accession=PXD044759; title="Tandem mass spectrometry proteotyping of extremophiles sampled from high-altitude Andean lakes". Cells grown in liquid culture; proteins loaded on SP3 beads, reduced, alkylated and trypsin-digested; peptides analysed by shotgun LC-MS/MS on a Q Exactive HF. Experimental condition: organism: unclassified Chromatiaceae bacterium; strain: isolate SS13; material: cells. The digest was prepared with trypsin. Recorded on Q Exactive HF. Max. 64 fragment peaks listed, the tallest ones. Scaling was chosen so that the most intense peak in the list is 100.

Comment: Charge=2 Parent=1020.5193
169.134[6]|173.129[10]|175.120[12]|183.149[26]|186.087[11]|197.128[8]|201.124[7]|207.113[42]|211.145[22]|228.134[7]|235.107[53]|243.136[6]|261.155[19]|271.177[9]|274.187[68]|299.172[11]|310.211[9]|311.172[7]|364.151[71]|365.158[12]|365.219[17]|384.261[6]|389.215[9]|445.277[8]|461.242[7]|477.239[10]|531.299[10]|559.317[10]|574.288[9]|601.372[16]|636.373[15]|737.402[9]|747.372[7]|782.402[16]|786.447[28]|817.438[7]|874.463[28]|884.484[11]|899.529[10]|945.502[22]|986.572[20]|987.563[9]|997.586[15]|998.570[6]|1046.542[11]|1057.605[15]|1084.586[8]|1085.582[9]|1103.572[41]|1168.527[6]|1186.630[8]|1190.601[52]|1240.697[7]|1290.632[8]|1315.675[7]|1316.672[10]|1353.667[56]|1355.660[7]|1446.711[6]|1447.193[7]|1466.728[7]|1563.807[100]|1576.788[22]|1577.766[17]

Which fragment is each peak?
175.120,y1 +R
274.187,y2 +V
389.215,y3 +D
601.372,y5 +VI
817.438,y7 +TD
874.463,y8 +G
945.502,y9 +A
1046.542,y10 +T
1103.572,y11 +G
1190.601,y12 +S
1353.667,y13 +Y
1563.807,y15 +PI
782.402,y15^2+
235.107,b2 +SF
364.151,b3 +E
477.239,b4 +L
574.288,b5 +P
207.113,a2
183.149,int. LP-CO
211.145,int. LP
243.136,int. EL
461.242,int. PIYS

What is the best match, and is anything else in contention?
SFELPIYSGTAGTDVIDVR
Confidence in the match: very strong

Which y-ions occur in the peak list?
y1, y2, y3, y5, y7, y8, y9, y10, y11, y12, y13 and y15.

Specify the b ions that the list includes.
b2, b3, b4 and b5.

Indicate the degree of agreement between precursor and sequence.
From the calculated m/z, 1020.5178, an error of +1.4 ppm follows.

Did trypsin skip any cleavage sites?
Zero.